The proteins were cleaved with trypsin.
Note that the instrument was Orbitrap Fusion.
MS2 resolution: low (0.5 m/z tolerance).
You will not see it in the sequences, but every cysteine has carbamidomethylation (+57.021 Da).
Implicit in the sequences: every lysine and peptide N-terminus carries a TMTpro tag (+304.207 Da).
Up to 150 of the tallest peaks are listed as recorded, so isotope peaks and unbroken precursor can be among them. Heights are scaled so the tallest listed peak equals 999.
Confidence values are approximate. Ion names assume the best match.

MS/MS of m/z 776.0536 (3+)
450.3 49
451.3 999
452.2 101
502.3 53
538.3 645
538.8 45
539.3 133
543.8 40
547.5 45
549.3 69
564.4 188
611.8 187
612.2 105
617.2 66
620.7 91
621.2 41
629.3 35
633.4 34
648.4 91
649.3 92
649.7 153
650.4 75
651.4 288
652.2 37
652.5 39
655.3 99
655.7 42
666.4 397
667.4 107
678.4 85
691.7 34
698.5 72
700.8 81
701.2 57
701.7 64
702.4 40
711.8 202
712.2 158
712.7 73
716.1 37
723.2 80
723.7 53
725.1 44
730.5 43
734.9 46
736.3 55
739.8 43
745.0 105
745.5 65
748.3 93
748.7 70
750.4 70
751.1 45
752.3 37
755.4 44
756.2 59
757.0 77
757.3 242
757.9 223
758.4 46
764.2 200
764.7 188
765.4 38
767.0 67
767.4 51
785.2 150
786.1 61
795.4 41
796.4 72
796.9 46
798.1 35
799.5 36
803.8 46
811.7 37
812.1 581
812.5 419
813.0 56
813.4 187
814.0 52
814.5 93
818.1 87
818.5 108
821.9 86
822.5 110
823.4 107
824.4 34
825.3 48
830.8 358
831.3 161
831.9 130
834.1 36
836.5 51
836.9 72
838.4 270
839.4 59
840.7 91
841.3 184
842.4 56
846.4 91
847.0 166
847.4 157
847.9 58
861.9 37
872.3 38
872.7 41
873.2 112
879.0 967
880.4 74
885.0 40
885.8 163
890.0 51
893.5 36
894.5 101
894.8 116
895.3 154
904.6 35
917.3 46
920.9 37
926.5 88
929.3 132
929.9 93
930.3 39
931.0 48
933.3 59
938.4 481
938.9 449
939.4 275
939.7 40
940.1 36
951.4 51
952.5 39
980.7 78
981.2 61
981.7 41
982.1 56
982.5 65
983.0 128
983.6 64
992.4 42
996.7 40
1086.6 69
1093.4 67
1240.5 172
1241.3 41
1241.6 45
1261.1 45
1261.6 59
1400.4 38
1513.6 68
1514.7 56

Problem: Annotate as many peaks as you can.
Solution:
  451.3 y1
  538.3 y2
  666.4 y3
  813.4 y4
  1086.6 y6
  745.0 y10++
  678.4 b4
  838.4 b5
  992.4 b7
  1093.4 b8
  1240.5 b9
  620.7 b9++
  700.8 b10++
  1513.6 b11
  757.3 b11++
  830.8 b12++
  894.8 b13++
  938.4 b14++
  648.4 y3-H2O
  649.3 y3-NH3
  795.4 y4-H2O
  611.8 b9-H2O++
  748.3 b11-H2O++
  821.9 b12-H2O++
  885.8 b13-H2O++
  452.2 y1 iso1
  667.4 y3 iso1
  839.4 b5 iso1
  1241.3 b9 iso1
  1514.7 b11 iso1

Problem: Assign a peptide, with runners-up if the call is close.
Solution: NGSDCPGTFCLFQSK, probability 0.99

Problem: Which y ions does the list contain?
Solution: y1, y2, y3, y4, y6 and y10.

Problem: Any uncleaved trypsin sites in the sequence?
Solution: No missed sites.